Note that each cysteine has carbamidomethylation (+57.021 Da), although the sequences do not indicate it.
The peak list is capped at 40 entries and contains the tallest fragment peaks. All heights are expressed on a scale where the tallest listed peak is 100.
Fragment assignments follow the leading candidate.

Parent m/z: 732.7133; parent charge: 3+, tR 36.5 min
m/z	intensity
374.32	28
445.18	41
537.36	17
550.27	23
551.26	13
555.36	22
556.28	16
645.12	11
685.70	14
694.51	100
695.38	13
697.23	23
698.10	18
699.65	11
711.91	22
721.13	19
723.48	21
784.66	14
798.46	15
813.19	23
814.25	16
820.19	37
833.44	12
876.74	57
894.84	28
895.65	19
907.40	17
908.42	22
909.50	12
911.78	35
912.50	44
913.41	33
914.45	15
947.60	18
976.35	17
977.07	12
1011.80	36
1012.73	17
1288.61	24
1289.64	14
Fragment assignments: 374.32: y3 +AQR; 445.18: y4 +A; 798.46: b8; 784.66: b15++; 820.19: b16++ +A; 876.74: b17++ +L; 947.60: b19++ +AA; 1011.80: b20++ +Q; 699.65: b7 or y13++; 911.78: b9 or b18++
Candidates:
1. QADAELAVIAQQEAEALAAQR | highly likely
Elemental formula: C92H154N28O34; Calculated mass: 2195.1182 Da; Share of listed intensity explained: 31%; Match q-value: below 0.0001; Residues whose order the peaks leave open: Q1-V8, I9-E15

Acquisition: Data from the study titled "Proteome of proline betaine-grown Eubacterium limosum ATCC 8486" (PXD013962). The sample was taken from Eubacterium limosum. Anaerobic cultures harvested at OD600 0.45; cryogrinding, RIPA and urea/thiourea lysis, TCA precipitation, trypsin digestion; 2D LC (high-pH C18, 8 fractions, then low-pH C18) on Orbitrap Fusion with CID/ETD ion-trap MS2. Sample conditions: strain: ATCC 8486; material: cells; medium: defined medium with 50 mM proline betaine; treatment: growth substrate proline betaine. Proteins were cut into peptides with trypsin. What were the spectra measured on? Orbitrap Fusion. Fragment m/z values are accurate only to about 0.5.